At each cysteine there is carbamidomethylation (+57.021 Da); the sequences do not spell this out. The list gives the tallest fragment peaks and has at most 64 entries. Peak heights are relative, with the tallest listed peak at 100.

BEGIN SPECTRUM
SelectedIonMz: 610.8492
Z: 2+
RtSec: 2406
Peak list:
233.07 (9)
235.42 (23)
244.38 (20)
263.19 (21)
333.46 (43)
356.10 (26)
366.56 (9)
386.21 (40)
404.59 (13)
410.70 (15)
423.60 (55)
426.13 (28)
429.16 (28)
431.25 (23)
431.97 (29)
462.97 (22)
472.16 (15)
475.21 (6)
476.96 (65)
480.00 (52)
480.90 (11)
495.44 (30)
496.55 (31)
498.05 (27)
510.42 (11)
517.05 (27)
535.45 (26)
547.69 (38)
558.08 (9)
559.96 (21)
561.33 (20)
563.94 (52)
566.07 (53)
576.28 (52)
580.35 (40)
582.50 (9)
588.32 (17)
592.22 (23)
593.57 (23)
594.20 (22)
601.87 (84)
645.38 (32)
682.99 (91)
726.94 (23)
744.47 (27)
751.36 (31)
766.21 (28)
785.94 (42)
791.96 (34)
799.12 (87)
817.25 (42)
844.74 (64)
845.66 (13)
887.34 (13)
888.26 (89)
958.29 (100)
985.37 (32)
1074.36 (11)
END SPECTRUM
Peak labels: 958.29 (y9) | 888.26 (b8) | 601.87 (p-H2O++) | 476.96 (b4) | 576.28 (b5) | 817.25 (b7) | 985.37 (b9-H2O) | 645.38 (y6) | 517.05 (y5) | 561.33 (y10++) | 1074.36 (b10) | 558.08 (b5-H2O)
Leading candidate: VYITVQLADAK - very strong
Chemical formula: C56H93N13O17; Theoretical neutral mass: 1219.6812 Da; Error: +2.1 ppm; Matched intensity: 29%; Bonds covered: 8 of 10; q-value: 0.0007; Source protein: Uncharacterized protein Os08g0359500 (Os08g0359500, Q6YYB0); Position in protein: 16-26; Protein's organism: Oryza sativa; Measured neutral mass: 1219.684 Da; Order taken from the database: I3-T4, D9-A10

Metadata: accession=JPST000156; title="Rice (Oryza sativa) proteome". The sample analysed here came from Oryza sativa. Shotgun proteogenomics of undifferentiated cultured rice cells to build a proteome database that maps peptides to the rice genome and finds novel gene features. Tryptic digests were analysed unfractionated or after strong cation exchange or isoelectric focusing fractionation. Digestion: trypsin. Run on LTQ Orbitrap, fragmented with CID. MS2 resolution: low (0.5 m/z tolerance).